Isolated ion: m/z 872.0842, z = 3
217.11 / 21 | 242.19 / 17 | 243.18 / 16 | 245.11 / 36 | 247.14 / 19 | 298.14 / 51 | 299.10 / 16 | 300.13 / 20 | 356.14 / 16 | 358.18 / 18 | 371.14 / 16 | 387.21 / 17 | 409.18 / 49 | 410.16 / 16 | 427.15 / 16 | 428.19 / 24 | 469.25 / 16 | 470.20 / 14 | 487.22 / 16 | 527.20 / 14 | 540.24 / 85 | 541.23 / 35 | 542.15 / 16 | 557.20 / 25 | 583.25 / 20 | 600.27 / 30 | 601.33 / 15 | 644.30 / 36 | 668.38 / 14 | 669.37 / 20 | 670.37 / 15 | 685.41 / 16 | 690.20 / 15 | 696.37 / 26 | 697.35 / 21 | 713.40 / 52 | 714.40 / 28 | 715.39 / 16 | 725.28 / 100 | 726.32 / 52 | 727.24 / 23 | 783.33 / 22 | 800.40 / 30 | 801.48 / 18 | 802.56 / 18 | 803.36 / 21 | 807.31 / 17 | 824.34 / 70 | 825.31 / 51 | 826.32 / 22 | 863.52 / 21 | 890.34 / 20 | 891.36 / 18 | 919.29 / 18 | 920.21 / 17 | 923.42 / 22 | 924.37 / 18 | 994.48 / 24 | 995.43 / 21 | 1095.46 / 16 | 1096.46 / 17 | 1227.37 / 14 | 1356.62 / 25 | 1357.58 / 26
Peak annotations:
217.11 → a2
245.11 → b2
298.14 → y2
358.18 → b3
427.15 → y3
469.25 → b4-NH3
540.24 → y4
541.23 → y4 M+1
583.25 → b5-NH3
600.27 → b5
601.33 → b5 M+1
668.38 → y5
685.41 → a6 or y12-H2O++
696.37 → b6-NH3
713.40 → b6
714.40 → b6 M+1
725.28 → y6
726.32 → y6 M+1
783.33 → b7-NH3
800.40 → b7
801.48 → b7 M+1
824.34 → y7
923.42 → y8
994.48 → y9
1095.46 → y10
1356.62 → b13
1357.58 → b13 M+1
Candidate peptides:
1) LMLQNISPSDAGEYTAVVGQLEC[Trioxidation]K	high, 90%
Precursor mass error: +0.2 ppm
From protein: Titin (TTN, Q8WZ42)
Observed mass: 2613.231 Da

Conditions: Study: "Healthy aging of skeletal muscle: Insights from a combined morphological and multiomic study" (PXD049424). The sample was sourced from Homo sapiens. Sample conditions: material: skeletal muscle biopsy; clinical group: healthy (no neuromuscular disorder); extract: whole tissue protein lysate, tryptic digest. The peptides come from proteins digested with trypsin. MS2 spectra: HCD, acquired on Orbitrap Fusion Lumos. The fragment scans are low resolution (about ±0.5 m/z).